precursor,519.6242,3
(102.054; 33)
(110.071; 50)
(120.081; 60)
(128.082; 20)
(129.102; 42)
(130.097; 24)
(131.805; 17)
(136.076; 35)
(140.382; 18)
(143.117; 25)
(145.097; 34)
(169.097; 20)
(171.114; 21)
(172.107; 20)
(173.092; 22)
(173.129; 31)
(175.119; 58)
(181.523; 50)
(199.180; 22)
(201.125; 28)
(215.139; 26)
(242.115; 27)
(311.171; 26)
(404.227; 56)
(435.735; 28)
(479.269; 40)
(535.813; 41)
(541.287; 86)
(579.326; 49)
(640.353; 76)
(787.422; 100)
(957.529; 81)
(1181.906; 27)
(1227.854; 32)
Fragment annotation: y7+ at 787.422; y5+ at 541.287; y9+ at 957.529; y6+ at 640.353; immonium F at 120.081; y1+ at 175.119; y4+ at 404.227; immonium H at 110.071; y11++ at 579.326; y10++ at 535.813; y9++ at 479.269; internal-TA-CO at 145.097; internal-SL-CO at 173.129; internal-SL at 201.125; internal-LT at 215.139; b4-H2O+ at 311.171; internal-GL-CO at 143.117; internal-TA at 173.092; internal-GL at 171.114
Candidates:
1. GGLTASLGLFVHAGTR (99%)
Mods: none; Molecular formula: C69H113N21O20; Calculated mass: 1555.8471 Da; Mass error: +2.4 ppm; Matched intensity: 69%; Bonds covered: 8 of 15; Source protein: Peptidase M16, alpha subunit, putative (TGME49_202680, S8GED8); Protein positions: 148-163; Species: Toxoplasma gondii

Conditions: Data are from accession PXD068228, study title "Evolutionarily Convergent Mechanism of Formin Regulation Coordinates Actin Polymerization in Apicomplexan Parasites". Species sampled: Toxoplasma gondii ME49. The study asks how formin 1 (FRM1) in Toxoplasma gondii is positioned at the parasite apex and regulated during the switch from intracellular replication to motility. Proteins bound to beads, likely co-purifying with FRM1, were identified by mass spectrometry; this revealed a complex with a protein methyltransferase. Experimental condition: strain: ME49; extract: in-gel tryptic digest. Enzyme used for proteolysis: trypsin. The data come from Orbitrap Eclipse.